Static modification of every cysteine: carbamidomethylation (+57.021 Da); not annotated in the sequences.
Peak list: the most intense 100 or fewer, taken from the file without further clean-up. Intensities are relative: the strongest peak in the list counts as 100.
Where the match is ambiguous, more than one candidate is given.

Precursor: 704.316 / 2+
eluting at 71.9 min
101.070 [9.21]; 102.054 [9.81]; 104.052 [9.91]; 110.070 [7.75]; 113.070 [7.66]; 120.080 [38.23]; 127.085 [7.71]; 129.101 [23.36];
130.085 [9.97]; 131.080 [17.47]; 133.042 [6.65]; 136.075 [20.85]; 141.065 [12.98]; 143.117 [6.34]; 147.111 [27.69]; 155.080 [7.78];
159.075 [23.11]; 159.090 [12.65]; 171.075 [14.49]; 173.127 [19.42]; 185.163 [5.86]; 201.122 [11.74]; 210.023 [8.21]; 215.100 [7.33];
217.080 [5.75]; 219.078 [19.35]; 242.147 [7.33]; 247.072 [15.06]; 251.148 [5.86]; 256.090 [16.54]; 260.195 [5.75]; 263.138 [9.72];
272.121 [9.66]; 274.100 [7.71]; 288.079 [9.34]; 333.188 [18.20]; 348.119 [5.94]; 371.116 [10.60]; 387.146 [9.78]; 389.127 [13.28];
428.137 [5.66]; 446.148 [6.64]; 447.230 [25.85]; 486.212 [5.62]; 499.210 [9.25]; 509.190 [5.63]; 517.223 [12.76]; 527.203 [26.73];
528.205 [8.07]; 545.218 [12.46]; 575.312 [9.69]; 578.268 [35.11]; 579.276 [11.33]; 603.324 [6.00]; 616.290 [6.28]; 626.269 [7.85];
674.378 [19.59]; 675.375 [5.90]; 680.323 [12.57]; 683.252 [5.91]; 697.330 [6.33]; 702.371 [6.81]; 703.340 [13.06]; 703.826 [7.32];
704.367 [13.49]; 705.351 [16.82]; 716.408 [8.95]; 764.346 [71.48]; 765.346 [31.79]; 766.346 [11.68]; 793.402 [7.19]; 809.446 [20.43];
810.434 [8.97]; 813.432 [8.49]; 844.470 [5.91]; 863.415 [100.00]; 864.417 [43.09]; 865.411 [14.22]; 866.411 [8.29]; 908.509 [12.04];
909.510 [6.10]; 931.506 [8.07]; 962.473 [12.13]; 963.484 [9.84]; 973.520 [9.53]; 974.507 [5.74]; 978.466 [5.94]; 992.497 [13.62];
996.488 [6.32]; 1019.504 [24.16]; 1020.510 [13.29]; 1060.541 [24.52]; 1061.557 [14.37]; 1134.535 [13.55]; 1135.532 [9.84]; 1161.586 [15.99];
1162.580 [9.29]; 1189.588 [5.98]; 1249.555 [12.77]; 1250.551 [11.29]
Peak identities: 147.111 = y1 +K; 333.188 = y2 +W; 447.230 = y3 +N; 578.268 = y4 +M; 764.346 = y5 +W; 863.415 = y6 +V; 962.473 = y7 +V; 1019.504 = y8 +G; 1134.535 = y9 +D; 1249.555 = y10 +D; 159.075 = b2 +GT; 274.100 = b3 +D; 389.127 = b4 +D; 446.148 = b5 +G; 545.218 = b6 +V; 129.101 = y1-H2O; 130.085 = y1-NH3; 141.065 = b2-H2O; 256.090 = b3-H2O; 371.116 = b4-H2O; 428.137 = b5-H2O; 527.203 = b6-H2O; 626.269 = b7-H2O; 131.080 = a2; 517.223 = a6; 217.080 = internal TD; 272.121 = internal DGV; 288.079 = internal DDG; 387.146 = internal DDGV; 104.052 = imm(M); 159.090 = imm(W); 528.205 = b6-H2O 13C; 579.276 = y4 13C; 765.346 = y5 13C; 766.346 = y5 13C2; 864.417 = y6 13C; 963.484 = y7 13C; 1020.510 = y8 13C; 1135.532 = y9 13C; 1250.551 = y10 13C
Candidate: GTDDGVVWMNWK [very strong]
Modifications: none | Molecular formula: C63H90N16O19S | Monoisotopic mass: 1406.6289 Da | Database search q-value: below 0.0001 | Termini: one end was not made by the enzyme | Order not fixed by the main ion series: G1-T2

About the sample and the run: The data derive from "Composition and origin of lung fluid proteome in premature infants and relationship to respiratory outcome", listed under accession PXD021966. The sample derives from Homo sapiens. Proteolysis was carried out with trypsin. MS/MS on Q Exactive, fragmentation by HCD.